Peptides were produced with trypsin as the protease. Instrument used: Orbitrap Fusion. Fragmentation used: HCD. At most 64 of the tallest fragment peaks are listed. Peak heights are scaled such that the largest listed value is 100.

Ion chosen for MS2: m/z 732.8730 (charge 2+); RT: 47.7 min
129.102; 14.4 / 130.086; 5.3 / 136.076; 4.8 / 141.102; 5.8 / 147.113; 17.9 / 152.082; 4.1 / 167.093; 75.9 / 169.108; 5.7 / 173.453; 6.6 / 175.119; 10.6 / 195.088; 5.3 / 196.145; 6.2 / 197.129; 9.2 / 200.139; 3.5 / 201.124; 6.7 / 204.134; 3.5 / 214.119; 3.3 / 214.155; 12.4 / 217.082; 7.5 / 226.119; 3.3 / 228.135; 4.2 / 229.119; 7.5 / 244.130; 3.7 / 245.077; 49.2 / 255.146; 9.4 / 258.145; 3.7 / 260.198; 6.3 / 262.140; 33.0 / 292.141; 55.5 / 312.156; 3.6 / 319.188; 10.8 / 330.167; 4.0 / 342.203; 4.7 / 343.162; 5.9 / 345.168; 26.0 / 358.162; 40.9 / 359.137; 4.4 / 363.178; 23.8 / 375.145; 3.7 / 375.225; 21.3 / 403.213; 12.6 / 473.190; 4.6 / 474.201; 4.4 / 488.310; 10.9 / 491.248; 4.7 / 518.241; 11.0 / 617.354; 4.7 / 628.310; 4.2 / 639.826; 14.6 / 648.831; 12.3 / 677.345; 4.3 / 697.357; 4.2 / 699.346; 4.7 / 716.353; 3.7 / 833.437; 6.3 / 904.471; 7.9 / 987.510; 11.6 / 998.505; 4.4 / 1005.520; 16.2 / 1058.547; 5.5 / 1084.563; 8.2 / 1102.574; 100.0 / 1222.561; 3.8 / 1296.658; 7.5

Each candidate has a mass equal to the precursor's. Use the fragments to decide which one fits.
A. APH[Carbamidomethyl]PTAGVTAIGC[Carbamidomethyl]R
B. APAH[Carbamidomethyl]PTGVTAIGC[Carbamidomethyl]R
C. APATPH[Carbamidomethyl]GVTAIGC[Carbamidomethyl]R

A = APH[Carbamidomethyl]PTAGVTAIGC[Carbamidomethyl]R. b and y ions matched in the spectrum: 11 for A, 7 for B and 7 for C.

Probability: 0.90
Assignments:
mz,ion
141.102,a2
175.119,y1
228.135,internal AGV
258.145,internal GVT
345.168,b7(2+)
363.178,b3
375.145,y3-17
639.826,y12-18(2+)
648.831,y12(2+)
677.345,y6
697.357,y13(2+)
833.437,y8
904.471,y9
987.510,y10-18
1005.520,y10
1084.563,y11-18
1102.574,y11
1296.658,y12